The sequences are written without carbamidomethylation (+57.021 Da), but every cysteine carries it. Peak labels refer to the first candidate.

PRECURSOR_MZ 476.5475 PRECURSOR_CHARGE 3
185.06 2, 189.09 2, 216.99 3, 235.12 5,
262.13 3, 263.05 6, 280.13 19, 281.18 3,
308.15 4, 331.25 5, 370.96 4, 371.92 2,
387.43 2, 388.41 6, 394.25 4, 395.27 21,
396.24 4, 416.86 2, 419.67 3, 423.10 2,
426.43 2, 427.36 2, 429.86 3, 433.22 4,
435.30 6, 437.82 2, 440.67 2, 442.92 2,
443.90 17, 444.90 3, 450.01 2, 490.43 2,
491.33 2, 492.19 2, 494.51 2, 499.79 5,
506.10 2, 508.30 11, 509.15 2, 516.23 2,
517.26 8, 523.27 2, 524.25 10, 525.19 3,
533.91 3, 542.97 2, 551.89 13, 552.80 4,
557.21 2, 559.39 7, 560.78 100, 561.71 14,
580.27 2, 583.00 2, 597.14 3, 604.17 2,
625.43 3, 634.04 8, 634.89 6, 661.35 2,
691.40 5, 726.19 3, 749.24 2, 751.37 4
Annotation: 185.06 (y1), 280.13 (a2), 308.15 (b2), 331.25 (y5 2+), 395.27 (y3), 396.24 (y3 iso1), 443.90 (b7-H2O 2+ or y7-H2O 2+), 508.30 (b8-H2O 2+ or y8-H2O 2+), 517.26 (b8 2+ or y8 2+), 524.25 (b4 or y4), 551.89 (y9-H2O 2+), 560.78 (y9 2+), 661.35 (y5)
Possible identities:
1. CFSEENHEPLR(+10)	0.99
Modified residues: a heavy SILAC label on R11
Chemical formula: C53[13C]6H88N14[15N]4O21S
Monoisotopic mass: 1426.6175 Da
Mass error: +2.2 ppm
Share of listed intensity explained: 56%
Bonds covered: 4 of 10
Measured neutral mass: 1426.621 Da
Stretches of unproven order: C1-F2, S3-N6, H7-E8, P9-L10

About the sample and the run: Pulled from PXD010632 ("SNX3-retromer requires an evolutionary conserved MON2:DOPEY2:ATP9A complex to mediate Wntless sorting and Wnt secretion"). Sample origin: Homo sapiens. Recorded for this sample: strain: RPE-1; material: cell lysate; extract: GFP nanotrap immunoprecipitation; silac channels: GFP (light), GFP-SNX3 (medium), GFP-SNX12 (heavy). Peptides were generated by digestion with trypsin. MS/MS on LTQ Orbitrap Velos, fragmentation by CID. Fragment m/z values are accurate only to about 0.5.